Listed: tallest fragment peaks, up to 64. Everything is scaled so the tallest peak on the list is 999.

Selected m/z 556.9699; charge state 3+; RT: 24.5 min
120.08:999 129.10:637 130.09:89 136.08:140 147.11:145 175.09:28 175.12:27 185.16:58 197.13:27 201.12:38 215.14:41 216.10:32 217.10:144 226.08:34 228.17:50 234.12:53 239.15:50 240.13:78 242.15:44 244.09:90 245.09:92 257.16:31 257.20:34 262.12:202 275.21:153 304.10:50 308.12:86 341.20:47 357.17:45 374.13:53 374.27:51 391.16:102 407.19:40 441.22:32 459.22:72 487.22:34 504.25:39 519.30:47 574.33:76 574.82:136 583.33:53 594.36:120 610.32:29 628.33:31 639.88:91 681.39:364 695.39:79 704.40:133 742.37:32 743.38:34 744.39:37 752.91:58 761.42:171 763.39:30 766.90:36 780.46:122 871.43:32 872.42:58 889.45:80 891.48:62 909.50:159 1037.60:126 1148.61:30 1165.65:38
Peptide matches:
#1 FNEIQKEVSGYVKK | secure
PTMs: none
Elemental formula: C76H121N19O23
Mass error: -0.2 ppm
Bond coverage: 12 of 13
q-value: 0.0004
Precursor neutral mass: 1667.888 Da
Order taken from the database: G10-Y11
Ions assigned:
y(1) +K	147.11
y(2) +K	275.21
y(3) +V	374.27
y(5) +GY	594.36
y(6) +S	681.39
y(6)^2+	341.20
y(7) +V	780.46
y(8) +E	909.50
y(9) +K	1037.60
y(9)^2+	519.30
y(10) +Q	1165.65
y(10)^2+	583.33
y(11)^2+ +I	639.88
y(12)^2+ +E	704.40
y(13)^2+ +N	761.42
b(2) +FN	262.12
b(3) +E	391.16
b(4) +I	504.25
b(7) +QKE	889.45
y(1)-18	129.10
y(1)-17	130.09
y(2)-18	257.20
y(8)-18	891.48
y(10)-17	1148.61
y(10)-18^2+	574.33
y(10)-17^2+	574.82
y(12)-18^2+	695.39
b(2)-17	245.09
b(3)-17	374.13
b(4)-17	487.22
b(6)-17	743.38
b(7)-18	871.43
b(7)-17	872.42
b(13)-18^2+	752.91
a(2)	234.12
internal-NE-28	216.10
internal-NE-18	226.08
internal-VK	228.17
internal-IQ	242.15
internal-NE	244.09
internal-QK	257.16
internal-SGY	308.12
internal-NEI	357.17
internal-VSGY	407.19
imm F	120.08
imm Y	136.08

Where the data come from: The material is from Pocillopora acuta. The sample: material: whole larvae (pool of 10); time: planula larva. Enzyme used for proteolysis: trypsin. Spectra were recorded on Q Exactive HF using HCD fragmentation.